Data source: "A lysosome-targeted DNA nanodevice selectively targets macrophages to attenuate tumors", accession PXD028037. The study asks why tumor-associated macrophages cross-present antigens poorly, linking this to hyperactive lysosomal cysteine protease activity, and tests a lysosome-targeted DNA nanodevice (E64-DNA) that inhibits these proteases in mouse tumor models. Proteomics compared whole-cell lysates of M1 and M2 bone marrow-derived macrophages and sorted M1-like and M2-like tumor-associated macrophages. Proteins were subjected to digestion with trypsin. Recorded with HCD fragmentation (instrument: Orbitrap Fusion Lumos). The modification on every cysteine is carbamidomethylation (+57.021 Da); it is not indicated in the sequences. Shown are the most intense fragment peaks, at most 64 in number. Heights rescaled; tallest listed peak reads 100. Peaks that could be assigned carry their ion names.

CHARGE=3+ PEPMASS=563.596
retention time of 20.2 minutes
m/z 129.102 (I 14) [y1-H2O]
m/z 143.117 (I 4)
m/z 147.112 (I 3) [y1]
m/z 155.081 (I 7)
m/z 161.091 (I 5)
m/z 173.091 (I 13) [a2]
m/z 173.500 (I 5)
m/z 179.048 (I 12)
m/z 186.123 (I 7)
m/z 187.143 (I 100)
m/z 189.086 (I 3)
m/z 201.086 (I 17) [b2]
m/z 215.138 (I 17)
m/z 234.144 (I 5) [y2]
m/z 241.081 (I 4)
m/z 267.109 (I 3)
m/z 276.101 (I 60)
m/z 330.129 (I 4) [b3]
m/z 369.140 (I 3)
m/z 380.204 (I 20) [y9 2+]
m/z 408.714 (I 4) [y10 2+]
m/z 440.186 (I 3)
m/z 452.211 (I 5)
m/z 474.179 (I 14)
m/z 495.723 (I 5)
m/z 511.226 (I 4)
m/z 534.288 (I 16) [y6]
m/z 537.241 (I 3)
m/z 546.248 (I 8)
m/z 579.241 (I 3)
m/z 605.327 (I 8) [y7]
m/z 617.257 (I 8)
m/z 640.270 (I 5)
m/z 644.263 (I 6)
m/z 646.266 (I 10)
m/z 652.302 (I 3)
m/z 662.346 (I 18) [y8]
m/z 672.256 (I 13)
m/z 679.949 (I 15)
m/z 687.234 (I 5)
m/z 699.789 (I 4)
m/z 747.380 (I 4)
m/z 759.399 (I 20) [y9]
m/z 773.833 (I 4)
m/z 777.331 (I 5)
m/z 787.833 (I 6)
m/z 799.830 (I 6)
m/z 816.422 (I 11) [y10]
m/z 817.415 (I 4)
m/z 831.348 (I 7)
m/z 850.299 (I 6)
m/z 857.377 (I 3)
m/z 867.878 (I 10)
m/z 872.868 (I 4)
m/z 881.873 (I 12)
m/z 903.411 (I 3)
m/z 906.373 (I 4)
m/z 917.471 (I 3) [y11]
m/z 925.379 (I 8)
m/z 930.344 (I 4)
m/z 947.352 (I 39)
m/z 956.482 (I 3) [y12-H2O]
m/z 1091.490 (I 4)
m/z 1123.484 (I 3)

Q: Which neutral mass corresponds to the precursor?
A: 1687.766 Da, from (m/z − 1.00728) × 3.

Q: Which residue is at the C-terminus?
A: Lysine, symbol K.

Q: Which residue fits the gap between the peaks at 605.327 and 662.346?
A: Spacing 57.019 -> glycine (G), residue mass 57.021.

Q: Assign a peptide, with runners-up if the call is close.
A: AEEEQQGTGPGAGTAASK - 0.99

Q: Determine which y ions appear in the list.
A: y1, y2, y6, y7, y8, y9, y10 and y11.

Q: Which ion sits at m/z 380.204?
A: The identity of the m/z 380.204 peak is y9 2+: the last 9 residues (PGAGTAASK), charge 2+.

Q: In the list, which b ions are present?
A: b2 and b3.

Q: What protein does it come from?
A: Rho GTPase-activating protein 45 (Arhgap45, Q3TBD2), residues 425 to 442.